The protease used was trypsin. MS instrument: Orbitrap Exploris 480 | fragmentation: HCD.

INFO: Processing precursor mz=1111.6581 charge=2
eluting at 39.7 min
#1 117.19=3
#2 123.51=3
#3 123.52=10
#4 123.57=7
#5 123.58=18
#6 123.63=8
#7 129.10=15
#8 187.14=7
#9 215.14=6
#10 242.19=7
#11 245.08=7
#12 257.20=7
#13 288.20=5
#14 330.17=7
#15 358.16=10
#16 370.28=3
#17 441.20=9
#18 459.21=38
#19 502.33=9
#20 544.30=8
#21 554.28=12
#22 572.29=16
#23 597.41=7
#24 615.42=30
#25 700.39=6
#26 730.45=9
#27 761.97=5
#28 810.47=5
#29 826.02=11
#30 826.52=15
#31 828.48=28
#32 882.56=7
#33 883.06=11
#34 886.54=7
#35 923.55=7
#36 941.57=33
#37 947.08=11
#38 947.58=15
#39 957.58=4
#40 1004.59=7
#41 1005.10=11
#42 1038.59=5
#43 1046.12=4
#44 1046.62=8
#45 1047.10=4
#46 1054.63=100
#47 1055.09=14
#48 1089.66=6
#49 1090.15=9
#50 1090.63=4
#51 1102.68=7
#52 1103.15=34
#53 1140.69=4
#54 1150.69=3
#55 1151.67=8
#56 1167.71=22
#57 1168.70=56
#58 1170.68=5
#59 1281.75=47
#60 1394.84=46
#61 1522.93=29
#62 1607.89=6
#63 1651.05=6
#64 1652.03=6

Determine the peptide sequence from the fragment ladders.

In neutral form, the 2+ precursor at m/z 1111.6581 has a mass of 2221.302 Da.

y series from the C-terminal end, starting value H2O + H+ (19.018):
y2 288.20: +269.18 = a gap consistent with L/I + R
y4 502.33: +214.13 = a gap consistent with L/I + T
y5 615.42: +113.09 = L/I
y6 730.45: +115.03 = D
y? 886.54: +156.09 = a gap consistent with R, or G + V
y? 957.58: +71.04 = A
y? 1054.63: +97.05 = P
y? 1167.71: +113.08 = L/I
y? 1281.75: +114.04 = N
y? 1394.84: +113.09 = L/I
y? 1522.93: +128.09 = K
From the final y ion to the whole peptide (MH+): 699.38 = an unassigned stretch

Reading from the N-terminal end, the b series starts at a proton (1.007):
b2 215.14: +214.13 = a gap consistent with L/I + T
b3 330.17: +115.03 = D
b4 459.21: +129.04 = E
b5 572.29: +113.08 = L/I
b6 700.39: +128.10 = K
b7 828.48: +128.09 = K
b8 941.57: +113.09 = L/I
b10 1168.70: +227.13 = a gap consistent with A + R, or L/I + N, or Q + V
b? 1607.89: +439.19 = an unassigned stretch

That gives {214.13}DELKKLNLPA{156.09}DL{214.13}{269.18}; these steps do not settle the rest. L stands for leucine or isoleucine, which have the same mass.

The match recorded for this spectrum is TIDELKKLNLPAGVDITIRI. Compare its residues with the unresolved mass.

TI accounts for the 214.13 gap (calc. 214.132).
GV accounts for the 156.09 gap (calc. 156.090).
TI accounts for the 214.13 gap (calc. 214.132).
RI accounts for the 269.18 gap (calc. 269.185).
Peptide mass: 2221.305 Da (calculated).

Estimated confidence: very strong
Peak annotations:
* 187.14 = a2
* 215.14 = b2
* 242.19 = int(LK)
* 245.08 = int(DE)
* 257.20 = int(KK)
* 288.20 = y2
* 330.17 = b3
* 358.16 = int(IDE)
* 370.28 = int(LKK)
* 441.20 = b4-H2O
* 459.21 = b4
* 502.33 = y4
* 544.30 = a5
* 554.28 = b5-H2O
* 572.29 = b5
* 597.41 = y5-H2O
* 615.42 = y5
* 700.39 = b6
* 730.45 = y6
* 761.97 = y14(2+)
* 810.47 = b7-H2O
* 826.02 = y15(2+)
* 826.52 = y15(2+) M+1
* 828.48 = b7
* 882.56 = y16(2+)
* 883.06 = y16(2+) M+1
* 886.54 = y8
* 923.55 = b8-H2O
* 941.57 = b8
* 947.08 = y17(2+)
* 947.58 = y17(2+) M+1
* 957.58 = y9
* 1004.59 = y18(2+)
* 1005.10 = y18(2+) M+1
* 1038.59 = b9-NH3
* 1046.12 = b19(2+)
* 1054.63 = y10
* 1103.15 = prec-NH3(2+)
* 1150.69 = b10-H2O
* 1151.67 = b10-NH3
* 1167.71 = y11
* 1168.70 = b10
* 1281.75 = y12
* 1394.84 = y13
* 1522.93 = y14
* 1607.89 = b15